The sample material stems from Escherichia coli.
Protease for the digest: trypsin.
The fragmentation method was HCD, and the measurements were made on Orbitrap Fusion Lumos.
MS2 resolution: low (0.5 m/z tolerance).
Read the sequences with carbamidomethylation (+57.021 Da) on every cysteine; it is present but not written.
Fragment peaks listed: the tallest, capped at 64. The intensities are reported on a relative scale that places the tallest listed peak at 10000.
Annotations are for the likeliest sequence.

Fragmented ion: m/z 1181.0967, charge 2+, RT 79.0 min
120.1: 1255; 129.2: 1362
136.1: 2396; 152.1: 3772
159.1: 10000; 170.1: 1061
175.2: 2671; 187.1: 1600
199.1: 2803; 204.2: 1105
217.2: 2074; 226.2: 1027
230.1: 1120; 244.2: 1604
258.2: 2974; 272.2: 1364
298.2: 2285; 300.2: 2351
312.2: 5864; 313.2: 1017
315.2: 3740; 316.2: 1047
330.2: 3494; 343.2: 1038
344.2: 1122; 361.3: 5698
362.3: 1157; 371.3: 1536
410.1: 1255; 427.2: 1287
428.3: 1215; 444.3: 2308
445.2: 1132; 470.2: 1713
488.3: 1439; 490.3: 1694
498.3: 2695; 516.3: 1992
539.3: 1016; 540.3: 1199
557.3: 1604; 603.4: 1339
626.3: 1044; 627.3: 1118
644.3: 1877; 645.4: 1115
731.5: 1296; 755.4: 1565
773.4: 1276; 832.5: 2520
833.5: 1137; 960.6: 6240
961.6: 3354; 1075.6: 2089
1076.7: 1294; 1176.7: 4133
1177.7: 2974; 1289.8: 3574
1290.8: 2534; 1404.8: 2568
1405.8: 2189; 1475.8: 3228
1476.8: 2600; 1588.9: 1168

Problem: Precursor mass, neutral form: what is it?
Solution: Taking the proton mass 1.00728 off the m/z and then multiplying by 2 gives 2360.179 Da.

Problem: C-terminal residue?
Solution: R, arginine.

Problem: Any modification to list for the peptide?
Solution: Negative.

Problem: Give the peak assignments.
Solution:
175.2  y1+ +R
361.3  y2+ +W
490.3  y3+ +E
603.4  y4+ +L
731.5  y5+ +Q
832.5  y6+ +T
960.6  y7+ +K
1075.6  y8+ +D
1176.7  y9+ +T
1289.8  y10+ +I
1404.8  y11+ +D
1475.8  y12+ +A
1588.9  y13+ +L
217.2  b2+ +ES
330.2  b3+ +L
516.3  b4+ +W
644.3  b5+ +Q
773.4  b6+ +E
343.2  y2-H2O+
344.2  y2-NH3+
199.1  b2-H2O+
312.2  b3-H2O+
498.3  b4-H2O+
626.3  b5-H2O+
627.3  b5-NH3+
755.4  b6-H2O+
488.3  a4+
159.1  imm(W)
362.3  y2+ isotope
833.5  y6+ isotope
961.6  y7+ isotope
1076.7  y8+ isotope
1177.7  y9+ isotope
1290.8  y10+ isotope
1405.8  y11+ isotope
1476.8  y12+ isotope

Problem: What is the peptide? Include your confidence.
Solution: ESLWQELADITDKTQLEWR
Posterior probability: 0.90
Also possible: n/a